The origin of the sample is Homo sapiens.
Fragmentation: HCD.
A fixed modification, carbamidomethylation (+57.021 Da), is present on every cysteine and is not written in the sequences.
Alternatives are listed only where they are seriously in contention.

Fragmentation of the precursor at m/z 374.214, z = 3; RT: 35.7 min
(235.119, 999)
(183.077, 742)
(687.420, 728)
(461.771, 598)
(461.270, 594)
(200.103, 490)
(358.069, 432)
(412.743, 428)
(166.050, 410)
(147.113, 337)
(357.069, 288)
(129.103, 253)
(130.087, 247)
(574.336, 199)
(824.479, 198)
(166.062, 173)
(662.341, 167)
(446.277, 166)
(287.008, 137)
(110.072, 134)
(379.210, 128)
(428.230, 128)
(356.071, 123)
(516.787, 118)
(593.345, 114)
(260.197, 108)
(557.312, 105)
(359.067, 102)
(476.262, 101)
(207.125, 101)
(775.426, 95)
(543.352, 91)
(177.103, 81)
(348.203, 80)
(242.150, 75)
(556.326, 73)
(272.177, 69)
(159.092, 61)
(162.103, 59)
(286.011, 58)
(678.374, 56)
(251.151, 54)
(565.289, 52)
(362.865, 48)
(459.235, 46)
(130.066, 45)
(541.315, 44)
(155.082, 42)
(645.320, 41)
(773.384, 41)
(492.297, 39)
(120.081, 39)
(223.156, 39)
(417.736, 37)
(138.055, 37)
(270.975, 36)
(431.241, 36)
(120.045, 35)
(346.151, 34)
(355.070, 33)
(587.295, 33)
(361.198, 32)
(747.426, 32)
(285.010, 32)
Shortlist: {"AQPHIQWIK": "50%", "AQPHIQWLK": "50%"}
The sequence fits with Ile and with Leu.
Assignments, taking the likeliest candidate: 147.113 y1 +K, 260.197 y2 +I, 446.277 y3 +W, 574.336 y4 +Q, 687.420 y5 +I, 824.479 y6 +H, 412.743 y6²⁺, 461.270 y7²⁺ +P, 200.103 b2 +AQ, 129.103 y1-H2O, 130.087 y1-NH3, 556.326 y4-H2O, 557.312 y4-NH3, 516.787 y8-NH3²⁺, 183.077 b2-NH3, 207.125 PH-CO internal, 223.156 HI-CO internal, 235.119 PH internal, 242.150 IQ internal, 251.151 HI internal, 348.203 PHI internal, 379.210 HIQ internal, 428.230 IQW internal, 476.262 QPHI internal, 541.315 IQWI internal, 565.289 HIQW internal, 662.341 PHIQW internal, 775.426 PHIQWI internal, 110.072 H immonium, 159.092 W immonium, 461.771 y7²⁺ iso1